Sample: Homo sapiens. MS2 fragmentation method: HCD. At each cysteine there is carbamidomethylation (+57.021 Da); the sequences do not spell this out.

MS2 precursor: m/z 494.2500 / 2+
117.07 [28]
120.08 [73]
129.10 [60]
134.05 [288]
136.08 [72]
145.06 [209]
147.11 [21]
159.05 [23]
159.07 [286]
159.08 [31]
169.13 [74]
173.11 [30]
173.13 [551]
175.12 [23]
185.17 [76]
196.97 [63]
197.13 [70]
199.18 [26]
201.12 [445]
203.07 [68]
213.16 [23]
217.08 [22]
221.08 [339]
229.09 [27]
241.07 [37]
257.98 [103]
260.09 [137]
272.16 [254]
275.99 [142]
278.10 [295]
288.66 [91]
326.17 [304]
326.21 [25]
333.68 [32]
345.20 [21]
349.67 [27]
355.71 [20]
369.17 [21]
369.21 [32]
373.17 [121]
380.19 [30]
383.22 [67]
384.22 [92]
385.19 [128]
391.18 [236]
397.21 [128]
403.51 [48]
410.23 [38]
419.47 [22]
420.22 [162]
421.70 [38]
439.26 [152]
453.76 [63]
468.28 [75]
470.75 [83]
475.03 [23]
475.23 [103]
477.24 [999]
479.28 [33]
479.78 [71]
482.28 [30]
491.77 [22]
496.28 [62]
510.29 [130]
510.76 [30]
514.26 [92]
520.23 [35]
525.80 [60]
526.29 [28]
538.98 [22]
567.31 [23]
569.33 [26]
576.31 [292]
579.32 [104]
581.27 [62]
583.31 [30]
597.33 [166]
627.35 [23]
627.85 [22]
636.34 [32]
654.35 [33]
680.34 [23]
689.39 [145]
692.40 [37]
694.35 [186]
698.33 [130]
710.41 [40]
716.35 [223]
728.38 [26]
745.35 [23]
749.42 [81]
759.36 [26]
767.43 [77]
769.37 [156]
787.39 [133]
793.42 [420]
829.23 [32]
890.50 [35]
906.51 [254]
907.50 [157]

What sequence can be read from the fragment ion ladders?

The precursor's neutral mass is 986.485 Da, given m/z 494.2500 and charge 2+.

y series, C-terminal residue first, counted from water plus a proton (19.018):
y1 134.05: +115.03 = D
y2 221.08: +87.03 = S
y3 278.10: +57.02 = G
y4 391.18: +113.08 = L/I
y5 520.23: +129.05 = E
y7 716.35: +196.12 = perhaps P + V (order unknown)
y8 787.39: +71.04 = A
From the final y ion to the whole peptide (MH+): 200.10 = perhaps L/I + S, or T + V (order unknown)

The b series is read from the N-terminus and starts from a proton (1.007):
b2 201.12: +200.11 = perhaps L/I + S, or T + V (order unknown)
b3 272.16: +71.04 = A
b4 369.21: +97.05 = P
b5 468.28: +99.07 = V
b6 597.33: +129.05 = E
b7 710.41: +113.08 = L/I
b8 767.43: +57.02 = G
From the last b ion to the whole peptide (MH+, less water): 202.05 = perhaps D + S (order unknown)

Reading, N- to C-terminus: <gap 200.11>APVELGSD (unresolved stretches are given as masses). Any L could be I.

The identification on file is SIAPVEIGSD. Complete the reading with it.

The gap of 200.11 is SI, calculated 200.116.
Peptide mass: 986.492 Da (calculated).

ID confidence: 90%
Marked peaks:
134.05: y1
173.13: a2
201.12: b2
203.07: y2-H2O
221.08: y2
260.09: y3-H2O
272.16: b3
278.10: y3
326.17: internal PVE
369.21: b4
373.17: y4-H2O
391.18: y4
397.21: internal APVE
439.26: internal PVEI
468.28: b5
496.28: internal PVEIG
520.23: y5
569.33: a6
579.32: b6-H2O
583.31: internal PVEIGS
597.33: b6
692.40: b7-H2O
698.33: y7-H2O
710.41: b7
716.35: y7
749.42: b8-H2O
767.43: b8
769.37: y8-H2O
787.39: y8